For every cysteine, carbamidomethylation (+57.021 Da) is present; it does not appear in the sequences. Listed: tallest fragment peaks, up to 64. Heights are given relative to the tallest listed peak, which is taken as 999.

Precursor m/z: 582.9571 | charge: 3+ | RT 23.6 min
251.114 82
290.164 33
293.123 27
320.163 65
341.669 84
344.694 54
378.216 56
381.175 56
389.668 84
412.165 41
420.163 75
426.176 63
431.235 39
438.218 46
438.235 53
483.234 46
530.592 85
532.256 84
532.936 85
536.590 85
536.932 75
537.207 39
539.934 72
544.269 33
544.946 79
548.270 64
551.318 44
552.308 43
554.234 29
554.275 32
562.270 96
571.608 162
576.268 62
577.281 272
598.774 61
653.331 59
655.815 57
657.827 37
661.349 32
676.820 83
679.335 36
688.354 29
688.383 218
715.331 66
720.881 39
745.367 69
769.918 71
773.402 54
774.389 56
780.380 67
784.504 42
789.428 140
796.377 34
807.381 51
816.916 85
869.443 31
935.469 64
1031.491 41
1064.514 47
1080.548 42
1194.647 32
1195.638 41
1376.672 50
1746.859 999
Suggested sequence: NSSHQLQYTHLYQK (firm, 99%)
Mods: none; Elemental formula: C77H115N23O24; Calculated monoisotopic mass: 1745.8485 Da; Bonds covered: 9 of 13; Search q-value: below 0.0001; Protein match: Uncharacterized protein (SAMN05444388_11161, A0A1M5TBR5); Location: 971-984; Species: Flavobacterium johnsoniae; Measured neutral mass: 1745.849 Da; Order not fixed by the main ion series: S3-H4, Q7-Y8, Y12-K14
Ions assigned:
y3: 438.235
y4: 551.318
y5: 688.383
y5^2+: 344.694
y6: 789.428
y8: 1080.548
y10^2+: 661.349
y12^2+: 773.402
y13^2+: 816.916
y13^3+: 544.946
b4: 426.176
b5: 554.234
b10^2+: 598.774
y7-NH3: 935.469
y8-NH3^2+: 532.256
y11-H2O^2+: 720.881
b5-NH3: 537.207
parent-NH3^3+: 577.281
parent: 1746.859

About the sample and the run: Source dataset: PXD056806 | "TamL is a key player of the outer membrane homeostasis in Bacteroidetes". Sample species: Flavobacterium johnsoniae. Outer membrane or OMV proteins digested by FASP with trypsin; nanoLC (C18 Aurora 25 cm, 60 min gradient) on timsTOF Pro with DDA-PASEF. Conditions of this sample: medium: CYE medium. Digest: trypsin. Mass spectrometer used: timsTOF Pro.